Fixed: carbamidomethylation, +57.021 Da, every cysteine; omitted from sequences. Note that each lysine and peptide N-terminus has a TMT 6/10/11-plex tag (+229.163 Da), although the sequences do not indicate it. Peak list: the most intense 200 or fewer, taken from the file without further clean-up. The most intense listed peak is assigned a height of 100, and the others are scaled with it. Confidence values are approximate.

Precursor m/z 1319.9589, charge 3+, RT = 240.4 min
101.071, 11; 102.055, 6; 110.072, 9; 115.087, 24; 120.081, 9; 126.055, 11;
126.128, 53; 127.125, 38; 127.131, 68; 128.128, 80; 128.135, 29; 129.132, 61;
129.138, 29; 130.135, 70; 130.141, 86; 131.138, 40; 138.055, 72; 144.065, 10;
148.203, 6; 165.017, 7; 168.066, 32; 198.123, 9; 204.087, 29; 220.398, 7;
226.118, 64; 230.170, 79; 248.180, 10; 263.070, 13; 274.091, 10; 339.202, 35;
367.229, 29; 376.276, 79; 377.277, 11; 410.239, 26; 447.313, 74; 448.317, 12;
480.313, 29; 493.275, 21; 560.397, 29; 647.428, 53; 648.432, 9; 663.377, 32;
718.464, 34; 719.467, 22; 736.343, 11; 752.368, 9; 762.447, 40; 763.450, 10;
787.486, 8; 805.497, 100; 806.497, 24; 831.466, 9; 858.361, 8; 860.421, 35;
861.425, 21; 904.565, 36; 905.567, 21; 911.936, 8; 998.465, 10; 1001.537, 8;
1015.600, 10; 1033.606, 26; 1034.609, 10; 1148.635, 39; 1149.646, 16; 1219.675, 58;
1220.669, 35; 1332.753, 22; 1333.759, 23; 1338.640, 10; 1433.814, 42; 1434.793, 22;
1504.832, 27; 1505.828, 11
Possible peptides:
1. HLS(ph)NVSSTGS(ph)IDM(ox)VDS(ph)PQLATLADEVSASLAK: long shot
2. HLS(ph)NVSS(ph)TGSIDM(ox)VDS(ph)PQLATLADEVSASLAK: long shot
3. HLS(ph)NVSST(ph)GSIDM(ox)VDS(ph)PQLATLADEVSASLAK: long shot
4. HLS(ph)NVS(ph)STGSIDM(ox)VDS(ph)PQLATLADEVSASLAK: long shot
Too few site-determining ions to place the modification firmly.
Precursor neutral mass: 3956.855 Da
Peaks accounted for (top candidate): 101.07 imm Q | 102.06 imm E | 110.07 imm H | 126.13 reporter | 127.13 reporter | 127.13 reporter | 128.13 reporter | 128.14 reporter | 129.13 reporter | 129.14 reporter | 130.14 reporter | 130.14 reporter | 131.14 reporter | 198.12 int(PQ-CO) | 226.12 int(PQ) | 230.17 intact tag | 263.07 int(DM(ox)) | 339.20 int(PQL) | 367.23 b(1) | 376.28 y(1) | 377.28 y(1) 13C | 410.24 int(PQLA) | 447.31 y(2) | 448.32 y(2) 13C | 480.31 b(2) | 560.40 y(3) | 647.43 y(4) | 648.43 y(4) 13C | 663.38 b(4)-H3PO4 | 718.46 y(5) | 719.47 y(5) 13C | 762.45 b(5)-H3PO4 | 763.45 b(5)-H3PO4 13C | 787.49 y(6)-H2O | 805.50 y(6) | 806.50 y(6) 13C | 860.42 b(5) | 861.43 b(5) 13C | 904.57 y(7) | 905.57 y(7) 13C | 1015.60 y(8)-H2O | 1033.61 y(8) | 1034.61 y(8) 13C | 1148.64 y(9) | 1149.65 y(9) 13C | 1219.68 y(10) | 1220.67 y(10) 13C | 1332.75 y(11) | 1333.76 y(11) 13C | 1433.81 y(12) | 1504.83 y(13) | 1505.83 y(13) 13C

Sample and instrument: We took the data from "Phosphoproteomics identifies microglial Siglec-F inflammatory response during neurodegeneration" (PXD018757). Sample species: Mus musculus. Conditions of this sample: method: TMT labelled, phosphopeptide enrichment, LC-MS/MS. Digest: trypsin. Fragmentation mode: HCD.